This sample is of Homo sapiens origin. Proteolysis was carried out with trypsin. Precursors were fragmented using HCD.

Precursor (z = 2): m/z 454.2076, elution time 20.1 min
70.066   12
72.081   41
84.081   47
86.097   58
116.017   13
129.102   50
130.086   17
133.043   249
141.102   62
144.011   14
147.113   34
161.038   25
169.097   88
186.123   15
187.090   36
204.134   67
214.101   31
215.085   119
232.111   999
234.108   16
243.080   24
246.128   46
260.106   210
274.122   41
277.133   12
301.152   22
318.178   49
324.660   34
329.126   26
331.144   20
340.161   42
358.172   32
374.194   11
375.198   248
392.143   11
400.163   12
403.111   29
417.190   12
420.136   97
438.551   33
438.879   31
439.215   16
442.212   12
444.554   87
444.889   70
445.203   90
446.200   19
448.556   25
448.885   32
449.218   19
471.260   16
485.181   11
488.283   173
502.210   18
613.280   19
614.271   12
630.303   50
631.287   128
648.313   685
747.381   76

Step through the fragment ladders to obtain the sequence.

Converting the precursor at m/z 454.2076 (2+) to neutral mass gives 906.401 Da.

y ions in order from the C-terminus, measured from water plus a proton (19.018):
y1 147.113: +128.095 = K
y2 204.134: +57.021 = G
y3 318.178: +114.044 = N
y4 375.198: +57.020 = G
y5 488.283: +113.085 = L/I
y6 648.313: +160.030 = C(+57.02)
y7 747.381: +99.068 = V
Delta mass, final y ion to intact peptide (MH+): 160.03 = C(+57.02)

b series | from N-terminus | start H+ (1.007):
b2 260.106: +259.099 = possibly C(+57.02) + V, or M + Q
b3 420.136: +160.030 = C(+57.02)

Spectrum assigned to C[Carbamidomethyl]VC[Carbamidomethyl]LGNGK (calc. 906.405 Da). Caveat: nothing in these steps tells L from I.

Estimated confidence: confident
Labelled peaks:
147.11: y1
204.13: y2
318.18: y3
375.20: y4
488.28: y5
648.31: y6
324.66: y6++
747.38: y7
374.19: y7++
260.11: b2
420.14: b3
129.10: y1-H2O
130.09: y1-NH3
186.12: y2-H2O
301.15: y3-NH3
358.17: y4-NH3
471.26: y5-NH3
631.29: y6-NH3
133.04: a1
232.11: a2
392.14: a3
445.20: precursor-H2O++
246.13: int(C[Carbamidomethyl]L-CO)
274.12: int(C[Carbamidomethyl]L)
331.14: int(C[Carbamidomethyl]LG)
72.08: immonium V
84.08: immonium K-NH3
86.10: immonium L/I